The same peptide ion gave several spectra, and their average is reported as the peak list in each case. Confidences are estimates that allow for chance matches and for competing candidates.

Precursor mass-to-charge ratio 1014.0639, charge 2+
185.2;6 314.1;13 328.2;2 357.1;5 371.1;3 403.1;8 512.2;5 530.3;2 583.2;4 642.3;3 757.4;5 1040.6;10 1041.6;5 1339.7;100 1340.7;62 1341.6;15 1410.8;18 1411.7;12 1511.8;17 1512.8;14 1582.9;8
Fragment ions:
b3 314.1
y9 1040.6
y9 M+1 1041.6
y12 1339.7
y12 M+1 1340.7
y13 1410.8
y13 M+1 1411.7
y14 1511.8
y14 M+1 1512.8
y15 1582.9
Proposed sequence: IISMATAPSDVLAVELLQR, 90%
Formula: C89H155N23O28S; Theoretical neutral mass: 2026.1133 Da; Matched intensity: 82%

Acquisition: Derived from Zea mays. Fragmentation was carried out by HCD. The fragment scans are low resolution (about ±0.5 m/z).